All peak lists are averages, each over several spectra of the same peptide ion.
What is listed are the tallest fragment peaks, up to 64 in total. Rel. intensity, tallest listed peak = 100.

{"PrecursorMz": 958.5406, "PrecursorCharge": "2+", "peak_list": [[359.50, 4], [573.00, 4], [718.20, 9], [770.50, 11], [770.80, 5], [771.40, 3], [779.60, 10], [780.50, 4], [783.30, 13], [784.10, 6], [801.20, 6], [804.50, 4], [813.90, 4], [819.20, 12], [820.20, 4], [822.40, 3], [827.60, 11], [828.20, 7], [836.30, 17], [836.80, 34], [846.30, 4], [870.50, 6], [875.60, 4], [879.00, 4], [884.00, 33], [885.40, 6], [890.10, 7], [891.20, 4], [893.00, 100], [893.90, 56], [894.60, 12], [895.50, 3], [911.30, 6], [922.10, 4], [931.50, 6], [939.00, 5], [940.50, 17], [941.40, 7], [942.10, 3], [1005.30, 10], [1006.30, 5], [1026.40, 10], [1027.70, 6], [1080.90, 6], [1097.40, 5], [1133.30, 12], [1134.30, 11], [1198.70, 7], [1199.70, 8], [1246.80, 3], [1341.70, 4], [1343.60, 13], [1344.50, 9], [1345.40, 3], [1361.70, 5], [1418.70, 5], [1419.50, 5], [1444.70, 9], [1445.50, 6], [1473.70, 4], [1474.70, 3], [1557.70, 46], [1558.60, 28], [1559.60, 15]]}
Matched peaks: 718.20 = b7, 779.60 = b15 2+, 783.30 = y7, 801.20 = b8-H2O, 819.20 = b8, 820.20 = b8 13C, 836.30 = b16 2+ or y16-H2O 2+, 884.00 = b17-H2O 2+, 893.00 = b17 2+ or y17-H2O 2+, 911.30 = y8, 1005.30 = b10, 1006.30 = b10 13C, 1026.40 = y9, 1097.40 = y10, 1133.30 = b11, 1343.60 = b13, 1344.50 = b13 13C, 1361.70 = y12, 1418.70 = y13, 1419.50 = y13 13C, 1444.70 = b14, 1445.50 = b14 13C, 1557.70 = b15, 1558.60 = b15 13C
Sequences that fit: {"LLAEAGYTADKPLTINLL": "99%"}
Modified residues: none; Formula: C88H146N20O27; Intensity explained: 54%; Protein match: Periplasmic oligopeptide-binding protein OppA (oppA, P23843); Residues: 373-390; Taxon: Escherichia coli; Order not shown by the fragments: L1-A5, P12-L13, N16-L18

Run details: Organism: Escherichia coli. Method used for fragmentation: CID. Expect fragment mass errors of up to 0.5 m/z.